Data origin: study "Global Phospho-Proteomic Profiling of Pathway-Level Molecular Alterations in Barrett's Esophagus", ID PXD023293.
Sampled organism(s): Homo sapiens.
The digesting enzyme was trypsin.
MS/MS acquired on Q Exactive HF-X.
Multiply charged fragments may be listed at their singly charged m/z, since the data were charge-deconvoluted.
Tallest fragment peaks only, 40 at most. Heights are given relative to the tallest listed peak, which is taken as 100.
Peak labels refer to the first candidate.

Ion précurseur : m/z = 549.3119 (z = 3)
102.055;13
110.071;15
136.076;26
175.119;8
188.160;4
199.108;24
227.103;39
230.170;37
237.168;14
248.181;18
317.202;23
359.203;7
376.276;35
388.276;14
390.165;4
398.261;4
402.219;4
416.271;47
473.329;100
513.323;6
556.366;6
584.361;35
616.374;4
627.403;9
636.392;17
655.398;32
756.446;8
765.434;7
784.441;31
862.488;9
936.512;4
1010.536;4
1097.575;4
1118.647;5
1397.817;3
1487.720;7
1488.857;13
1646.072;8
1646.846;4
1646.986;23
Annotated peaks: 376.276 (y1); 473.329 (y2); 237.168 (y2^2+); 636.392 (y3); 765.434 (y4); 862.488 (y5); 317.202 (b1); 416.271 (b2); 513.323 (b3); 584.361 (b4); 655.398 (b5); 784.441 (b6); 1010.536 (b8); 398.261 (b2-H2O); 388.276 (a2); 556.366 (a4); 627.403 (a5); 756.446 (a6); 199.108 (internal-EP-CO); 227.103 (internal-EP); 390.165 (internal-PEY); 102.055 (immonium E); 136.076 (immonium Y); 230.170 (cleaved tag)
Hits:
  (+229.16)-SVPAAEPEYPK(+229.16): confident, 99%
Mods: a TMT 6/10/11-plex tag on the N-terminus and a TMT 6/10/11-plex tag on K11
Formula: C70[13C]8H122N14[15N]2O22
Explained intensity: 81%
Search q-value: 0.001
From protein: Adenylate kinase 2, mitochondrial (AK2, P54819)
Observed mass: 1644.914 Da
Termini: one end was not made by the enzyme